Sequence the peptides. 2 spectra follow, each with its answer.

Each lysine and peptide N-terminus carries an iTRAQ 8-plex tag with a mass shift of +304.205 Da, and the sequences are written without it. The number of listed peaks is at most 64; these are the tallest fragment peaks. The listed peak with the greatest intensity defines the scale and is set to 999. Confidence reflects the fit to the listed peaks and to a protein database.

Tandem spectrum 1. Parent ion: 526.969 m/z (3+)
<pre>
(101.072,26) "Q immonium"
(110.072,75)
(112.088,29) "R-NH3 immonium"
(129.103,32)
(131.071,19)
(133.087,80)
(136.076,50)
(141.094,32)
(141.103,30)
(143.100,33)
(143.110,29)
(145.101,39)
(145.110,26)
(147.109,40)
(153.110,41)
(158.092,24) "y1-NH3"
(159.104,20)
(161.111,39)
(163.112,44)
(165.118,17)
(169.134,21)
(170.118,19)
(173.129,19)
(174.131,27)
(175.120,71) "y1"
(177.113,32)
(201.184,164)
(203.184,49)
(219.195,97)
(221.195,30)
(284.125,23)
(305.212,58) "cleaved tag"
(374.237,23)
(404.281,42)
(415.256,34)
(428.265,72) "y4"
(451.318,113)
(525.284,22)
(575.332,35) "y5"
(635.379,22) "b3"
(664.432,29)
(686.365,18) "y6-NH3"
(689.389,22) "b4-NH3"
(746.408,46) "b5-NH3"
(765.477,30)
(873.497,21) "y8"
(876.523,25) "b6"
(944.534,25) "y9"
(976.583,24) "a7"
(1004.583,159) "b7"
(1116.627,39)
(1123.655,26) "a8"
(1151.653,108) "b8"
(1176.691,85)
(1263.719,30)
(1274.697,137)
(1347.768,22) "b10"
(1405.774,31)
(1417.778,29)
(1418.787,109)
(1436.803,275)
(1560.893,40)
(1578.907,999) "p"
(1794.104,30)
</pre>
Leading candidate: SSRAGLQFPVGR - 0.99
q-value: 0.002 | Precursor neutral mass: 1577.885 Da

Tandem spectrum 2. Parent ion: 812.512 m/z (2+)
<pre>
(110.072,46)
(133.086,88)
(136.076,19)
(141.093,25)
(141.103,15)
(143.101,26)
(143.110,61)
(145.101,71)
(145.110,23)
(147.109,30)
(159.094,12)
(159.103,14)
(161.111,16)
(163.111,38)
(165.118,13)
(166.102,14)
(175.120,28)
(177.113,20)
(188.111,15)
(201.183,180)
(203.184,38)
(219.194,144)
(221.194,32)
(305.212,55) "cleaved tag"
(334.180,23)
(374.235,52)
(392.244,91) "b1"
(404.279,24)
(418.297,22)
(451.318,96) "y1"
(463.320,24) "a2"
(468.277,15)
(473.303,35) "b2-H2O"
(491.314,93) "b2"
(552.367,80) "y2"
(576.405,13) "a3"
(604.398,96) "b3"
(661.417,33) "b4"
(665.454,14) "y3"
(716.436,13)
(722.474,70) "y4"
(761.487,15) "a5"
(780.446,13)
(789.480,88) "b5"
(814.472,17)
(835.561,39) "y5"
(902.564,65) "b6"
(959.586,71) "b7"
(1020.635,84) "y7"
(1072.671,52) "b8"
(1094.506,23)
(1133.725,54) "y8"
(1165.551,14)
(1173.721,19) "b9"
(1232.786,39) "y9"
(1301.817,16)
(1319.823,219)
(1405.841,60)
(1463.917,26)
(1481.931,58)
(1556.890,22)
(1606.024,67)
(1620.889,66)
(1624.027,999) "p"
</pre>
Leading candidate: SVLGQLGITK - 0.99
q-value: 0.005 | Precursor neutral mass: 1623.009 Da

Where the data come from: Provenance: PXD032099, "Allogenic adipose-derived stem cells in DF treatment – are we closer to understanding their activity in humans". The sample was sourced from Homo sapiens. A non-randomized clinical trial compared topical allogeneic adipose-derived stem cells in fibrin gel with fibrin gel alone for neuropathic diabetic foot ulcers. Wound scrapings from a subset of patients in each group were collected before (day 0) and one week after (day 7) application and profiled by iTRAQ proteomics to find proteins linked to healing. Proteins were digested with trypsin. Instrument for these spectra: Q Exactive. The software merged each recognised isotope cluster into one peak at charge 1.